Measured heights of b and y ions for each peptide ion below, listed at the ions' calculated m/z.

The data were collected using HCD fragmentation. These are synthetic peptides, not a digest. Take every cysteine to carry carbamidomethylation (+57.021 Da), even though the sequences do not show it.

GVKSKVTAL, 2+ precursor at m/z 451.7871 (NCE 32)
132.102 85 y1
157.097 32 b2
203.139 61 y2
285.192 14 b3
304.187 15 y3
373.742 65 y7++
386.240 20 b8++
403.255 4 y4
423.276 6 y8++
500.319 19 b5
531.350 14 y5
599.388 25 b6
618.382 81 y6
700.435 14 b7
746.477 100 y7
771.472 19 b8

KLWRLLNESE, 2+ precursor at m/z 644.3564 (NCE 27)
148.060 30 y1
235.092 50 y2
242.186 18 b2
364.135 9 y3
405.771 3 b6++
428.266 5 b3
462.793 15 b7++
478.178 18 y4
527.314 89 b8++
570.830 100 b9++
584.367 12 b4
591.262 6 y5
697.451 13 b5
704.346 3 y6
810.535 42 b6
860.447 12 y7
924.578 23 b7
1046.526 69 y8
1053.620 25 b8
1140.652 6 b9
1159.611 41 y9

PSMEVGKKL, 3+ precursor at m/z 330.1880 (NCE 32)
132.102 22 y1
185.092 67 b2
223.160 5 y4++
260.197 100 y2
272.694 3 y5++
316.133 35 b3
388.292 16 y3
402.736 6 y7++
445.175 39 b4
445.313 49 y4
446.252 4 y8++
544.382 22 y5
673.424 19 y6

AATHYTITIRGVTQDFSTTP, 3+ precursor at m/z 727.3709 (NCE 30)
116.071 100 y1
143.081 2 b2
217.118 28 y2
244.129 2 b3
381.188 17 b4
544.251 18 b5
564.812 3 b10++
593.322 2 b11++
642.857 13 b12++
645.299 8 b6
693.380 13 b13++
757.410 12 b14++
758.383 10 b7
814.923 100 b15++
859.431 2 b8
888.457 28 b16++
931.973 18 b17++
968.992 2 y17++
972.515 1 b9
982.497 6 b18++
1019.516 3 y18++
1033.021 3 b19++
1128.616 2 b10
1284.706 3 b12
1385.754 2 b13

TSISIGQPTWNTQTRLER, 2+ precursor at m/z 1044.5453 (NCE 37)
175.119 100 y1
189.087 47 b2
302.171 23 b3
389.203 60 b4
417.246 17 y3
602.315 10 y9++
701.365 73 y11++
793.905 40 y13++
850.447 20 y14++
885.468 17 b9
893.963 20 y15++
950.505 13 y16++
1401.723 43 y11

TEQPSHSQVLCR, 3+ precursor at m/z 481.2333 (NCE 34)
175.119 40 y1
231.098 37 b2
335.150 21 y2
448.234 42 y3
450.229 63 y7++
493.745 28 y8++
542.272 70 y9++
547.302 26 y4
675.361 33 y5
762.393 100 y6
899.452 16 y7
986.484 30 y8
1083.536 12 y9

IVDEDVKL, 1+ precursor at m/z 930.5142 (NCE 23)
213.160 6 b2
260.197 26 y2
328.187 5 b3
359.265 29 y3
457.229 9 b4
474.292 11 y4
572.256 78 b5
603.335 25 y5
671.325 100 b6
718.362 17 y6
799.420 42 b7
817.430 12 y7

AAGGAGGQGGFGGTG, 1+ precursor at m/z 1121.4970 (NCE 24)
328.162 4 b5
385.183 7 b6
442.204 5 b7
495.220 11 y6
552.241 38 y7
570.263 37 b8
627.284 29 b9
680.300 11 y8
684.306 13 b10
737.321 32 y9
794.343 47 y10
831.374 57 b11
865.380 7 y11
888.396 37 b12
922.401 24 y12
945.417 16 b13
979.423 100 y13
1046.465 39 b14
1050.460 8 y14

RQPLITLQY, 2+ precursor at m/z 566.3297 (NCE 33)
182.081 28 y1
248.156 4 b4++
285.167 14 b2
304.698 3 b5++
310.140 24 y2
355.221 20 b6++
411.763 2 b7++
423.224 2 y3
475.793 2 b8++
495.304 29 b4
524.271 2 y4
608.388 77 b5
709.436 100 b6
822.520 76 b7
950.578 32 b8

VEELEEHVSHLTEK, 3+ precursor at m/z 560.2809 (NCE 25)
147.113 2 y1
229.118 31 b2
276.155 2 y2
358.161 5 b3
377.203 2 y3
475.756 2 y8++
540.278 5 y9++
604.799 9 y10++
661.341 20 y11++
714.378 5 y6
725.862 100 y12++
766.865 2 b13++
790.384 55 y13++
813.446 2 y7
866.389 1 b7
950.505 1 y8

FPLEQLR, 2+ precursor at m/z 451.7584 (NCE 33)
175.119 13 y1
245.128 9 b2
288.203 4 y2
378.224 77 y6++
416.262 16 y3
545.304 69 y4
658.388 100 y5
755.441 45 y6